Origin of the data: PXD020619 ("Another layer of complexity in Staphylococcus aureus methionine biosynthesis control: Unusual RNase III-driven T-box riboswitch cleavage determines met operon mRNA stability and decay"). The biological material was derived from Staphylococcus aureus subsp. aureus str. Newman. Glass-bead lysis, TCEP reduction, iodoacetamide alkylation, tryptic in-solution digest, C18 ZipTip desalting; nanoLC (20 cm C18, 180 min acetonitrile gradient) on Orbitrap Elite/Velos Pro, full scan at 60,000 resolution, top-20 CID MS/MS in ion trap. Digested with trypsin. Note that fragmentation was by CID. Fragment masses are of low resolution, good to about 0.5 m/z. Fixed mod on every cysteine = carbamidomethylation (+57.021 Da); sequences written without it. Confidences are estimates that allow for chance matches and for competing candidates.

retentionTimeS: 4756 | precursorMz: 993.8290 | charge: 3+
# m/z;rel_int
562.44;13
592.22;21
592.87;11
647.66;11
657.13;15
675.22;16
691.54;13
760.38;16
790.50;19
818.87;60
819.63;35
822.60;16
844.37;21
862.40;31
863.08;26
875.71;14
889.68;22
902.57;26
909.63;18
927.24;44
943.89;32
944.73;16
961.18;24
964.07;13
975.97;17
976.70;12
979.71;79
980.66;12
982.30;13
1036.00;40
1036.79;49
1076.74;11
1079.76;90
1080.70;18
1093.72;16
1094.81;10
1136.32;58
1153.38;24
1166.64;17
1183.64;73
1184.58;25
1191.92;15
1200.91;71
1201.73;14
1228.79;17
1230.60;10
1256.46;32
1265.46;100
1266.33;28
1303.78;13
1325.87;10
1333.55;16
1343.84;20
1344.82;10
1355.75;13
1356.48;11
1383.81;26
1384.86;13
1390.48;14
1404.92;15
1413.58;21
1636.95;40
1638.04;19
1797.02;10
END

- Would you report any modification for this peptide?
  The answer is yes: a heavy SILAC label on K4, a heavy SILAC label on K20 and a heavy SILAC label on K26.

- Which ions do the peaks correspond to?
  m/z 562.44: y4+
m/z 675.22: y5+ +I
m/z 790.50: y6+ +D
m/z 1183.64: y9+ +PCK[+8.0142]
m/z 657.13: y10++ +E
m/z 1383.81: y11+ +A
m/z 1636.95: y14+ +PGV
m/z 818.87: y14++
m/z 862.40: y15++ +S
m/z 943.89: y16++ +Y
m/z 979.71: y17++ +A
m/z 1036.00: y18++ +L
m/z 1079.76: y19++ +S
m/z 1136.32: y20++ +L
m/z 1200.91: y21++ +E
m/z 1265.46: y22++ +E
m/z 1333.55: y23++ +K[+8.0142]
m/z 1390.48: y24++ +N
m/z 927.24: y24+++
m/z 961.18: y25+++ +T
m/z 822.60: b7+
m/z 909.63: b8+ +S
m/z 1093.72: b10+ +LA
m/z 1343.84: b12+ +YS
m/z 1797.02: b17+
m/z 1153.38: b21++
m/z 1355.75: b24++ +IYE
m/z 1413.58: b25++ +D
m/z 1166.64: y9-NH3+
m/z 1076.74: b10-NH3+
m/z 1325.87: b12-H2O+
m/z 1228.79: a11+
m/z 1094.81: b10+ isotope
m/z 1184.58: y9+ isotope
m/z 1344.82: b12+ isotope
m/z 1384.86: y11+ isotope
m/z 1638.04: y14+ isotope

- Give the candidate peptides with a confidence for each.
  VTNK[+8.0142]EELSLAYSPGVAEPCK[+8.0142]DIYEDK[+8.0142]
Certainty: very high
Other candidates: none found

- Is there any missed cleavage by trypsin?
  Zero.

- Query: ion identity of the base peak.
  The ion at m/z 1265.46 is y22++, corresponding to the last 22 residues (EELSLAYSPGVAEPCKDIYEDK), charge 2+.

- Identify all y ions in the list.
  y4, y5, y6, y9, y10, y11, y14, y15, y16, y17, y18, y19, y20, y21, y22, y23, y24 and y25.

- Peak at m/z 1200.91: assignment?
  Ion y21++ is the peak at m/z 1200.91: the last 21 residues (ELSLAYSPGVAEPCKDIYEDK), charge 2+.